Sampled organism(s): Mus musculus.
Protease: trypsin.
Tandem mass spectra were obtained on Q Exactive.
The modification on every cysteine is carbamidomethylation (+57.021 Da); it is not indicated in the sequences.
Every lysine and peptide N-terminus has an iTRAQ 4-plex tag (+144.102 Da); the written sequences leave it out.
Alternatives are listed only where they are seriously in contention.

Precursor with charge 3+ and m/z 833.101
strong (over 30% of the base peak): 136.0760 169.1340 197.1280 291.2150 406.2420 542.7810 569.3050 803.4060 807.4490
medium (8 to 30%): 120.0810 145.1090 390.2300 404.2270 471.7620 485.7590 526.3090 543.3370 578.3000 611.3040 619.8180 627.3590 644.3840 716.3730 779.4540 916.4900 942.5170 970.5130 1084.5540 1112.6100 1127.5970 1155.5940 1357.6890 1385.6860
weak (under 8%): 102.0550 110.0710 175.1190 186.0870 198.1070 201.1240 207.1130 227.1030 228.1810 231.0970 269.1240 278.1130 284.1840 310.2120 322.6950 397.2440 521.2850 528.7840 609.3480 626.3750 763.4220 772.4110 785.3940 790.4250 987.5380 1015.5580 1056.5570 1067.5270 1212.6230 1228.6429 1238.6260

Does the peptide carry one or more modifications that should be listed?
The answer is no.

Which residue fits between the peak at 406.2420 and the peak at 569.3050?
Here the gap is 163.0630, a match for tyrosine (Y) with its residue mass of 163.0633.

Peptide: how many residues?
Residues: 18.

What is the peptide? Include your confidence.
1) RLETYYNATEPVISFYDK, 99%

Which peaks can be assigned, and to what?
- 102.0550: imm E
- 120.0810: imm F
- 136.0760: imm Y
- 145.1090: intact tag
- 169.1340: int PV-CO
- 186.0870: int NA
- 197.1280: int PV
- 201.1240: int IS
- 227.1030: int EP
- 231.0970: int ET
- 278.1130: int YN
- 291.2150: y1
- 310.2120: int PVI
- 322.6950: b4++
- 397.2440: int PVIS
- 404.2270: b5++
- 406.2420: y2
- 485.7590: b6++
- 526.3090: b3-NH3
- 542.7810: b7++
- 543.3370: b3
- 569.3050: y3
- 578.3000: b8++
- 619.8180: b9-H2O++
- 626.3750: b4-H2O
- 627.3590: b4-NH3
- 644.3840: b4
- 716.3730: y4
- 779.4540: a5
- 785.3940: y5-H2O
- 790.4250: b5-NH3
- 803.4060: y5
- 807.4490: b5
- 916.4900: y6
- 942.5170: a6
- 970.5130: b6
- 1015.5580: y7
- 1056.5570: a7
- 1067.5270: b7-NH3
- 1084.5540: b7
- 1112.6100: y8
- 1127.5970: a8
- 1155.5940: b8
- 1238.6260: b9-H2O
- 1357.6890: a10
- 1385.6860: b10

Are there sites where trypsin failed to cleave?
1 left uncut: after R1.